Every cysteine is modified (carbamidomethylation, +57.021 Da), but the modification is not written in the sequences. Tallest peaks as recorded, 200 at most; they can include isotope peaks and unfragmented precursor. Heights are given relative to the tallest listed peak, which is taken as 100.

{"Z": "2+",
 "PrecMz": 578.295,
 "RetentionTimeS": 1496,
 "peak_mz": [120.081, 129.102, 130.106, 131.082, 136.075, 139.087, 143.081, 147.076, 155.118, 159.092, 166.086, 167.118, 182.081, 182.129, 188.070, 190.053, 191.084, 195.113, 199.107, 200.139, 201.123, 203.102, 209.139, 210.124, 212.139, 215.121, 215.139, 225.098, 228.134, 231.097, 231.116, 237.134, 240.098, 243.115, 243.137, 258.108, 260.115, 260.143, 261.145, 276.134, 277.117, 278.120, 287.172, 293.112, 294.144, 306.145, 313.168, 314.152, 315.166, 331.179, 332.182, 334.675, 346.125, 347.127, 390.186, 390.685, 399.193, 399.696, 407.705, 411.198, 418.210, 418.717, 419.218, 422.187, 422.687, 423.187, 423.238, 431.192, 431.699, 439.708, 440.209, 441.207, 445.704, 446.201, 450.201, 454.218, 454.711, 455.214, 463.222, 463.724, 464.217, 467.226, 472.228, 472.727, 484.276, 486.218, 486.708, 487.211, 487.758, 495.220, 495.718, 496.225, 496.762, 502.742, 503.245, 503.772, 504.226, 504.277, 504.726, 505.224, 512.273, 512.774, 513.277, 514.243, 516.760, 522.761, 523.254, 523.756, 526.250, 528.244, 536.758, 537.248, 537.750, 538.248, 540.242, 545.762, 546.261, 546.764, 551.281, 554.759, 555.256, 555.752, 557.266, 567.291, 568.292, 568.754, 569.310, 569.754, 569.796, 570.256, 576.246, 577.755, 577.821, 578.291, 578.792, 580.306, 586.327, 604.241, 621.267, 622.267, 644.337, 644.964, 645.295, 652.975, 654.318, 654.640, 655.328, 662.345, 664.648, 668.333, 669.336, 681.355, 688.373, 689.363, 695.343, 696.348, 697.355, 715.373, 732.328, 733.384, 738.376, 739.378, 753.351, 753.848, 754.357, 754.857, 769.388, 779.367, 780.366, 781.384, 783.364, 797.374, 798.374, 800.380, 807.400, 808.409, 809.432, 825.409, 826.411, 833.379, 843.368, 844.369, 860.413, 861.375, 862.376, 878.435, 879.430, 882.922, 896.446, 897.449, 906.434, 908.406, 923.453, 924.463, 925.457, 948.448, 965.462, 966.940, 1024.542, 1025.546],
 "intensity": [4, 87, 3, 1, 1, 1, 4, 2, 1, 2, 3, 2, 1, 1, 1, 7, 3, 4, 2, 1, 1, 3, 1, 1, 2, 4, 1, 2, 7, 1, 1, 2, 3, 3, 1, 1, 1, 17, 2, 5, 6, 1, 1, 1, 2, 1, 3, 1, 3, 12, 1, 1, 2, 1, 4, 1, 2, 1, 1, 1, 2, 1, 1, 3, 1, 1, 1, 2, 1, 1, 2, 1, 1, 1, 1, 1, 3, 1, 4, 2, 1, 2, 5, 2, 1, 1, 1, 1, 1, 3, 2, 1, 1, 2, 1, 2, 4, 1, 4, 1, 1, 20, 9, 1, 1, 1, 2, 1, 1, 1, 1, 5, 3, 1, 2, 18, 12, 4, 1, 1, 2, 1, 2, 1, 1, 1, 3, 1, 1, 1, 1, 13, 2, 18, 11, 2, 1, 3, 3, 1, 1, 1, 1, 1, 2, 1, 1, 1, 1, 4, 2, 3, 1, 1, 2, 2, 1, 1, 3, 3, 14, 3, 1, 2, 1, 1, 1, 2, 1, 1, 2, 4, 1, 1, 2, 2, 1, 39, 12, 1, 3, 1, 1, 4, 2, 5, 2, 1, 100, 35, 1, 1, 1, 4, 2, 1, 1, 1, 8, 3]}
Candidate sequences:
* MKASGTLREY (very strong)
Formula: C49H82N14O16S | Calculated monoisotopic mass: 1154.5754 Da | Cleavages seen: 9 of 9 | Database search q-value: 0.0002 | Source protein: Large ribosomal subunit protein eL20 (RPL18A, Q02543) | Protein positions: 1-10 | Precursor neutral mass: 1154.575 Da | Residues the ladder does not order: none
Annotated peaks: 182.081 [y1]; 467.226 [y3]; 580.306 [y4]; 681.355 [y5]; 738.376 [y6]; 825.409 [y7]; 896.446 [y8]; 1024.542 [y9]; 512.774 [y9++]; 260.143 [b2]; 331.179 [b3]; 418.210 [b4]; 689.363 [b7]; 423.238 [b8++]; 487.758 [b9++]; 293.112 [y2-H2O]; 450.201 [y3-NH3]; 807.400 [y7-H2O]; 878.435 [y8-H2O]; 440.209 [y8-NH3++]; 503.772 [y9-H2O++]; 243.115 [b2-NH3]; 313.168 [b3-H2O]; 314.152 [b3-NH3]; 578.291 [precursor++]; 200.139 [int(KA)]; 215.139 [int(TL)]; 287.172 [int(KAS)]; 136.075 [imm(Y)]; 261.145 [b2 iso1]; 332.182 [b3 iso1]; 419.218 [b4 iso1]; 504.277 [y9-H2O++ iso1]; 513.277 [y9++ iso1]; 578.792 [precursor++ iso1]; 739.378 [y6 iso1]; 808.409 [y7-H2O iso1]; 826.411 [y7 iso1]; 879.430 [y8-H2O iso1]; 897.449 [y8 iso1]; 1025.546 [y9 iso1]

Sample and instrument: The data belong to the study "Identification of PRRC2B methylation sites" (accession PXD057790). The sample is from Homo sapiens. Sample details: strain: HEK 293T; extract: chymotrypsin digest. For digestion, chymotrypsin was used. The instrument in this experiment was Q Exactive; ions were fragmented by HCD.